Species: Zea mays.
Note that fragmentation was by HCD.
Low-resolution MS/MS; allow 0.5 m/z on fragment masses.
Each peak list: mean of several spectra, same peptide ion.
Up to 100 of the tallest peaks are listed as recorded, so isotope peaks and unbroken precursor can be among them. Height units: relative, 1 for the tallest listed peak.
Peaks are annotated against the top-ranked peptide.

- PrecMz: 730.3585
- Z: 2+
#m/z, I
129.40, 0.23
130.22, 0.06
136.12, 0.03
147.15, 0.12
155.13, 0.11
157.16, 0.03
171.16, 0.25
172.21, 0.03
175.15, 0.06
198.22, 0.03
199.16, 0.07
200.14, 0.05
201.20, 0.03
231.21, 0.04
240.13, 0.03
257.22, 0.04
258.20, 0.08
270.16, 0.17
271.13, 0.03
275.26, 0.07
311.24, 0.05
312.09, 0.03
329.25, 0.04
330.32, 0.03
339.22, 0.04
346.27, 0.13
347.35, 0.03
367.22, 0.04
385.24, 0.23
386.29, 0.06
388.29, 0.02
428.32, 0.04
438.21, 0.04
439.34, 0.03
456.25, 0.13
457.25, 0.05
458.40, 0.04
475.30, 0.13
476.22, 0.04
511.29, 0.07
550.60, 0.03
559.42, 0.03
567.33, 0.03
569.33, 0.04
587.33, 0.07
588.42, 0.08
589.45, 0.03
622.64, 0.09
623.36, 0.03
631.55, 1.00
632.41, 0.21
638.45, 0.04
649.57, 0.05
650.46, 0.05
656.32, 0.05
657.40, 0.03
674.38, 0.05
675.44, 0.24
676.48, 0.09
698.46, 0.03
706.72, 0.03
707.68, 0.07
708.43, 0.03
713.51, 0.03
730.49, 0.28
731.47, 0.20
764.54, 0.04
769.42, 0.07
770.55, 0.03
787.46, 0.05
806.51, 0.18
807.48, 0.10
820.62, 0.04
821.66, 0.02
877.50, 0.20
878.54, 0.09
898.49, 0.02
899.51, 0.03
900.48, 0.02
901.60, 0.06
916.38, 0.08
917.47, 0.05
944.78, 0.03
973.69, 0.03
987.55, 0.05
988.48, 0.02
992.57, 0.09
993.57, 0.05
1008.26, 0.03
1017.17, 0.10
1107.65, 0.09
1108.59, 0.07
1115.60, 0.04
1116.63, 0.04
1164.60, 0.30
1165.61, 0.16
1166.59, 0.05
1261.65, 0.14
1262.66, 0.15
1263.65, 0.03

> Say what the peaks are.
ion	m/z
y1 +K	147.15
y2 +Q	275.26
y3 +A	346.27
y4 +E	475.30
y5 +I	588.42
y6 +S	675.44
y7 +M	806.51
y8 +A	877.50
y9 +D	992.57
y10 +D	1107.65
y11 +G	1164.60
y12 +P	1261.65
y12(2+)	631.55
b2 +VV	199.16
y2-H2O	257.22
y2-NH3	258.20
y3-NH3	329.25
a2	171.16
y4 iso1	476.22
y5 iso1	589.45
y6 iso1	676.48
y7 iso1	807.48
y8 iso1	878.54
y9 iso1	993.57
y10 iso1	1108.59
y11 iso1	1165.61

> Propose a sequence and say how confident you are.
VVPGDDAMSIEAQK, firm

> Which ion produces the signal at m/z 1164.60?
Assignment for m/z 1164.60: y11, i.e. the last 11 residues (GDDAMSIEAQK), charge 1+.

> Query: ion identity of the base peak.
It is y12(2+) at m/z 631.55: the last 12 residues (PGDDAMSIEAQK), charge 2+.

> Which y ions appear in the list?
y1, y2, y3, y4, y5, y6, y7, y8, y9, y10, y11 and y12.

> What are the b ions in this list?
b2.